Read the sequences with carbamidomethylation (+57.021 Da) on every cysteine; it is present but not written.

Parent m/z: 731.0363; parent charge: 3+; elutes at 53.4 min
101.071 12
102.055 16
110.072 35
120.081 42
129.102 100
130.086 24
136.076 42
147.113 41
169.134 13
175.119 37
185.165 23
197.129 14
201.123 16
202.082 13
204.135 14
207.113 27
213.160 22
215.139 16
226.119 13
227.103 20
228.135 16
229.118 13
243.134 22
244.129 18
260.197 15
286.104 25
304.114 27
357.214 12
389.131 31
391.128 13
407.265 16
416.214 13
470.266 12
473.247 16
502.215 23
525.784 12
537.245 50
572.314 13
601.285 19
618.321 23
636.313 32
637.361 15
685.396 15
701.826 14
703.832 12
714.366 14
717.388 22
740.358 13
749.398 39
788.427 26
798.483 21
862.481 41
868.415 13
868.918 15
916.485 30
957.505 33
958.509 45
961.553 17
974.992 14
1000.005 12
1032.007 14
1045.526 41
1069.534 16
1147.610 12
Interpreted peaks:
- Imm-Q, 101.07
- Imm-E, 102.06
- Imm-H, 110.07
- Imm-F, 120.08
- y1-H2O, 129.10
- y1-NH3, 130.09
- y1, 147.11
- y3 2+, 204.14
- b2-H2O, 226.12
- b2-NH3, 227.10
- b2, 244.13
- y2, 260.20
- b3, 357.21
- y3, 407.27
- b9 2+, 525.78
- y5, 637.36
- y11 2+, 703.83
- y14 2+, 868.42
- y14 2+ 13C, 868.92
- y17-CH4SO 2+, 1000.01
- y17 2+, 1032.01
Peptide: KDLVSIEHQELM(+15.99)DTEFLK 99%
Modified residues: oxidation on M12
Monoisotopic mass: 2190.0878 Da
Intensity explained: 32%
Backbone bonds with an ion: 10 of 17
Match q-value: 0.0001
Source protein: Interferon-induced very large GTPase 1 (Gvin1, Q80SU7)
Residues: 2233-2250
Organism: Mus musculus

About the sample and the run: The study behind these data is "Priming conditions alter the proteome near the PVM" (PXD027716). The sample comes from Mus musculus. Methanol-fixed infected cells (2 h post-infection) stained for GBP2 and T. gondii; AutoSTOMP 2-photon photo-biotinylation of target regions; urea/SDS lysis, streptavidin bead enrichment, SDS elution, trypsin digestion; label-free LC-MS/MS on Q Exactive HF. The sample: strain: T. gondii ME49 expressing GFP and luciferase; material: bone marrow-derived dendritic cells; treatment: Toxoplasma gondii infection; time: 2 h post-infection. The sample was digested using trypsin. Setup: Q Exactive HF, HCD.